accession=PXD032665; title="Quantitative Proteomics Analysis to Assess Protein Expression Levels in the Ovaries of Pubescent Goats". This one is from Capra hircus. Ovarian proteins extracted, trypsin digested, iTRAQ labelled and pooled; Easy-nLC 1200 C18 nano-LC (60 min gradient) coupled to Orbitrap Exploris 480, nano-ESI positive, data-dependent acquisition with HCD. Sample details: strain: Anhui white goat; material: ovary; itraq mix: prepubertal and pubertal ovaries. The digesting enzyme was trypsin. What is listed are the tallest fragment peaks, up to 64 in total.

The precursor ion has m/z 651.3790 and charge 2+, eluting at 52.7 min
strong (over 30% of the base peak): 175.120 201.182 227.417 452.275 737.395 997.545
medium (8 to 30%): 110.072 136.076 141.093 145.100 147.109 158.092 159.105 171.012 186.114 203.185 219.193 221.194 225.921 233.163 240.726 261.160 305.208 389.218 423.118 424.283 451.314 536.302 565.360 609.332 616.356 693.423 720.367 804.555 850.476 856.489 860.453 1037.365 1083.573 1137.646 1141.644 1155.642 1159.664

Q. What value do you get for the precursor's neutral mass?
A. It is 1300.743 Da, since (m/z − 1.00728) × 2 gives that value.

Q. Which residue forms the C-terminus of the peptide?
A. That is arginine (R).

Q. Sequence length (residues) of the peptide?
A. It has 8 residues.

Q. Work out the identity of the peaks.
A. 136.076 is imm Y; 158.092 is y1-NH3; 175.120 is y1; 424.283 is a1; 452.275 is b1; 565.360 is b2; 609.332 is y5; 693.423 is b3; 720.367 is y6-NH3; 737.395 is y6; 850.476 is y7; 856.489 is b4

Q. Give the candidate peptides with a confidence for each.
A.
1) (+304.21)-FIQYLASR	98%

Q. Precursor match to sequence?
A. The m/z calculates to 651.3796, so the error is -0.9 ppm.